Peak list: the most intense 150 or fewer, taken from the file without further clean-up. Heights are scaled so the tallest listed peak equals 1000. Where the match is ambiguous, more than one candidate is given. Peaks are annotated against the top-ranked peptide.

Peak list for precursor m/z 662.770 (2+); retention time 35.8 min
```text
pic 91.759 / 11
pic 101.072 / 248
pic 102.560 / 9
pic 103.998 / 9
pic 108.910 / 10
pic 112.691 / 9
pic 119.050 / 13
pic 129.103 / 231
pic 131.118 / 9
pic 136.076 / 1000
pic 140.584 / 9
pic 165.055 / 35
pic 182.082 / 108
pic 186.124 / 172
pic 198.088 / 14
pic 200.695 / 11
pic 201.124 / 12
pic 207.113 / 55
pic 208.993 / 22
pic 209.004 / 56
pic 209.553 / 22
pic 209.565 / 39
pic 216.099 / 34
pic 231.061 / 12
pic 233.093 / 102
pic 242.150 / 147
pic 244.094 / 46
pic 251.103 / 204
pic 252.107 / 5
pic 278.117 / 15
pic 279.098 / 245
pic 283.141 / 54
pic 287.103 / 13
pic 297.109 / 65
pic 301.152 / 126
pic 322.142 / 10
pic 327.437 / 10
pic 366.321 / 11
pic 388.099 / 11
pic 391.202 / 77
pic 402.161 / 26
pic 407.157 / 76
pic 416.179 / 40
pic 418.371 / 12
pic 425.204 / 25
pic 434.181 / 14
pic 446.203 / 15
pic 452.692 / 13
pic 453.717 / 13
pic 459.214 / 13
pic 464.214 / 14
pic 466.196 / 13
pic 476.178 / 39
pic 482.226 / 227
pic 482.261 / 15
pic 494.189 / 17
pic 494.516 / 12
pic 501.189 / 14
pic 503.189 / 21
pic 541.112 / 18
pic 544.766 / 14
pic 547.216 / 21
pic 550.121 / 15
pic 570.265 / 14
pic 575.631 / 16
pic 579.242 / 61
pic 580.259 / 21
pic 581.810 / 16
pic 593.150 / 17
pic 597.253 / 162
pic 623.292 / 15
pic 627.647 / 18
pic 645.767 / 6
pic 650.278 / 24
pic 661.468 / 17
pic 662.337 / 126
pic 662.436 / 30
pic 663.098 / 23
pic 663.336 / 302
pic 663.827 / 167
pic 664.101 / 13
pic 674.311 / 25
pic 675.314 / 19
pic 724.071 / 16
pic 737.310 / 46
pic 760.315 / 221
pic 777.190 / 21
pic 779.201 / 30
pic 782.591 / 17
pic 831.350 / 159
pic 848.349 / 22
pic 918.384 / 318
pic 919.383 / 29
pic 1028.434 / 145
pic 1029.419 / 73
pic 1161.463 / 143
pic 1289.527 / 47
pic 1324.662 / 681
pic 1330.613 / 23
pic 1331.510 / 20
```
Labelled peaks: immonium Q (101.072); immonium Y (136.076); y1 (182.082); internal GK (186.124); internal QS-H2O (198.088); internal QS (216.099); internal DQ (244.094); a2 (251.103); a2 M+1 (252.107); b2 (279.098); y2 (297.109); internal DGK (301.152); internal SAY (322.142); internal DQSA (402.161); b3 (407.157); y7 2+ (416.179); y3 (425.204); y4-H2O (464.214); a4 (466.196); b4-H2O (476.178); y4 (482.226); b4 (494.189); b5-H2O (547.216); y5-H2O (579.242); y5 (597.253); y6 (760.315); y7 (831.350); y8 (918.384); y8 M+1 (919.383); b9 (1028.434); y9-NH3 (1029.419); y10 (1161.463)
Peptide call: YDQSAYDGKDY [very high, 99%]
Modified residues: none
Molecular formula: C58H77N13O23
Intensity explained: 58%
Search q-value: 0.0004
Protein match: HLA class I histocompatibility antigen, C alpha chain (HLA-C, P10321)
Location: 137-147
Measured neutral mass: 1323.525 Da

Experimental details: organism=Homo sapiens. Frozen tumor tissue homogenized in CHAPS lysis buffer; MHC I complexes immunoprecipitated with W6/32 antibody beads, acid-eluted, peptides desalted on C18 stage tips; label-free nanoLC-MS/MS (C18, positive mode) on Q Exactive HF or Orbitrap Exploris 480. Sample conditions: material: lung tumor tissue; clinical group: non-small cell lung carcinoma; extract: MHC class I immunoprecipitation (W6/32), eluted peptides. Digestion enzyme: none used.